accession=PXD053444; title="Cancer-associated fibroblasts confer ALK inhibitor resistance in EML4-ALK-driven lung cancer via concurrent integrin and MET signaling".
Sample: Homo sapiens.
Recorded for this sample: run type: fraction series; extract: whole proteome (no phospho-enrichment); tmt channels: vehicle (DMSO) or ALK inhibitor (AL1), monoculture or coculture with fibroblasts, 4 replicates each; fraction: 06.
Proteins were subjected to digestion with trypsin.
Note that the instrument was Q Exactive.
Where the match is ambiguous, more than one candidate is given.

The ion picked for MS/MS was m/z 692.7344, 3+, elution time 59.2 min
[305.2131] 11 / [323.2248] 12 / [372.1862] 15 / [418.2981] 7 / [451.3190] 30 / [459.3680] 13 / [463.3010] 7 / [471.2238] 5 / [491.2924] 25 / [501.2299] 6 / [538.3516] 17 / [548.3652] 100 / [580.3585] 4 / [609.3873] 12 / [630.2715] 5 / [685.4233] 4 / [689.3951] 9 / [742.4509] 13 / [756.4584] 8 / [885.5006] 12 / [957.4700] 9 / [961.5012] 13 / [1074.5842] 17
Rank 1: (tmtpro)-WPTSGQLFLGHPK(tmtpro), confident, 99%
Modifications: a TMTpro tag on the N-terminus and a TMTpro tag on K13; Precursor mass error: +0.0 ppm; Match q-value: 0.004; Protein's organism: Homo sapiens
Interpreted peaks: {"intact tag": 305.2131, "y1": 451.3190, "a1": 463.3010, "b1": 491.2924, "y2": 548.3652, "y3": 685.4233, "b3": 689.3951, "y4": 742.4509, "b6": 961.5012, "b7": 1074.5842}